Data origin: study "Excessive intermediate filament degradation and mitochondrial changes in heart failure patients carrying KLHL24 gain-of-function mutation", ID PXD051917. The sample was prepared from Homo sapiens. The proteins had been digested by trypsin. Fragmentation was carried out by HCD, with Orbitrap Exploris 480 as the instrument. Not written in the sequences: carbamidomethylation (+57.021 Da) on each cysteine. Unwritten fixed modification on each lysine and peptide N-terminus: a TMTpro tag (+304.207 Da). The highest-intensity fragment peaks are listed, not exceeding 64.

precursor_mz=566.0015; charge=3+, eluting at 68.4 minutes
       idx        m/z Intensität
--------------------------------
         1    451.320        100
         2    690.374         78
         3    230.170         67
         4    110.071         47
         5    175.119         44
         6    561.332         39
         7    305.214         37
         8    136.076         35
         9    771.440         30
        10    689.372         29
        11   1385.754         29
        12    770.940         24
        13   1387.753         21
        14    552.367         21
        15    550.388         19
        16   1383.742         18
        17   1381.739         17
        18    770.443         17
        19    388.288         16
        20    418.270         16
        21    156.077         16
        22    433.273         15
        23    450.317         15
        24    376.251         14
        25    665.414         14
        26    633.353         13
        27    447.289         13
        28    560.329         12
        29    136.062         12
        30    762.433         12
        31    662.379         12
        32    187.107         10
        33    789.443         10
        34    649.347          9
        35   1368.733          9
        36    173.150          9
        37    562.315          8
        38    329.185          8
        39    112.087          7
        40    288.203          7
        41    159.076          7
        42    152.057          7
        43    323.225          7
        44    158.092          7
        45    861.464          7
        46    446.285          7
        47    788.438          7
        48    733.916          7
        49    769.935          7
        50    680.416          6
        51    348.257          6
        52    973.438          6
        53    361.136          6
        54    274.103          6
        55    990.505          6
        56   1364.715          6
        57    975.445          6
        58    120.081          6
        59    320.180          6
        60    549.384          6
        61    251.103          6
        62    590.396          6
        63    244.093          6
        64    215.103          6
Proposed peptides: {"QEAIDEVKR": "90%"}
Modified residues: only the fixed ones; Error: +0.8 ppm; Protein match: Rab GTPase-binding effector protein 1 (RABEP1, Q15276); Residues: 100-108; Protein's organism: Homo sapiens
Fragment annotation: 175.119 y1, 305.214 intact tag, 418.270 y4++, 433.273 b1, 633.353 b3, 560.329 precursor-NH3+++, 562.315 b2, 112.087 Imm-R-NH3, 158.092 y1-NH3, 861.464 b5, 990.505 b6, 590.396 y2-NH3
Likely interfering peptide: AANEVSSADVK (3+), giving 447.289 b2, 451.320 y1, 550.388 y2, 561.332 b3, 665.414 y3, 690.374 b4, 789.443 b5